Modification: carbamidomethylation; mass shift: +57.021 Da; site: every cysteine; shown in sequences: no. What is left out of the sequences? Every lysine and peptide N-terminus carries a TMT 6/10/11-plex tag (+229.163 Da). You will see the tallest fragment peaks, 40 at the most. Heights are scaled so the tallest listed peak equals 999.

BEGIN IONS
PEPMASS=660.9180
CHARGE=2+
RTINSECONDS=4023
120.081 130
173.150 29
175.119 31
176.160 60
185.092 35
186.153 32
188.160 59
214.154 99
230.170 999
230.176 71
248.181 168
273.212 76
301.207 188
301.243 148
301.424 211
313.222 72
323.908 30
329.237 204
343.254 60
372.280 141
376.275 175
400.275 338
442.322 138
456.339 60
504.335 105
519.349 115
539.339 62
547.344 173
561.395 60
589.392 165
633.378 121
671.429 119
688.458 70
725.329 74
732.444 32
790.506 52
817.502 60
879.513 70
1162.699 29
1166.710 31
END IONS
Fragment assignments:
230.170	tag ion
329.237	b1
376.275	y1
589.392	b3
301.243	a1
442.322	b2
120.081	F immonium
633.378	y3
504.335	y2
688.458	b4
879.513	y5
561.395	a3
817.502	b5
732.444	y4
Peptide matches:
- VLFVEQK | confident
Theoretical neutral mass: 1319.8219 Da; Error: -0.3 ppm; Cleavages seen: 6 of 6; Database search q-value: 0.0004; Measured neutral mass: 1319.821 Da; Order not fixed by the main ion series: none

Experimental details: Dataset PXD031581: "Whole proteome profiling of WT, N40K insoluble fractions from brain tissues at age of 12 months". The origin of the sample is Mus musculus. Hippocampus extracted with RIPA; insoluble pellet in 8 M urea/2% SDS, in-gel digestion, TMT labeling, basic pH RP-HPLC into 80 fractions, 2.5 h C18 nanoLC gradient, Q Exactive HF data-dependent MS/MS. Sample conditions: run type: fraction series; material: hippocampus; time: 12 months of age; extract: RIPA-insoluble fraction (8 M urea, 2% SDS); tmt mix: wild type and N40K transgenic; fraction: 28. The digesting enzyme was trypsin. Setup: Q Exactive HF, HCD.